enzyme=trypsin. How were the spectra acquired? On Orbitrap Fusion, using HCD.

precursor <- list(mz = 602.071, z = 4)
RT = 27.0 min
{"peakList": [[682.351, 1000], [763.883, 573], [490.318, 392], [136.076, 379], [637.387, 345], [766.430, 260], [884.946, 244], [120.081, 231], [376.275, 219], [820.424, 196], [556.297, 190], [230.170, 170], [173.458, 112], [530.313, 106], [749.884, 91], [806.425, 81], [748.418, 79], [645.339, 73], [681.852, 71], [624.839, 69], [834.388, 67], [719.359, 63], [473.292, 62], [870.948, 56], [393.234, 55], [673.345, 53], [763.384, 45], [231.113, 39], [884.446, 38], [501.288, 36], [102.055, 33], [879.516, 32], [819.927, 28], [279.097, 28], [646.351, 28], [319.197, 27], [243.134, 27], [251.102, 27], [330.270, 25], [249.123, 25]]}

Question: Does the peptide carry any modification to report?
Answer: Yes, this peptide has a TMT 6/10/11-plex tag on the N-terminus, a TMT 6/10/11-plex tag on K6 and a TMT 6/10/11-plex tag on K13.

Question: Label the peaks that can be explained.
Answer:
102.06: E immonium
120.08: F immonium
136.08: Y immonium
230.17: tag ion
243.13: internal IE
251.10: internal YD-CO
279.10: internal YD
319.20: y3++
376.28: y1
393.23: b1
473.29: y2-NH3
490.32: y2
530.31: internal DGK(tmt)
556.30: b2
624.84: b6++
637.39: y3
645.34: internal DGK(tmt)D
673.35: b7-H2O++
682.35: b7++
719.36: b3
748.42: y4-H2O
763.88: b8++
766.43: y4
820.42: b9++
834.39: b4
879.52: y5
884.95: b10++

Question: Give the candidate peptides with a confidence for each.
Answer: (tmt)-YYYDGK(tmt)DYIEFNK(tmt) (99%)

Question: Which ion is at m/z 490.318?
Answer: That's y2 at m/z 490.318, in other words the last 2 residues (NK), charge 1+.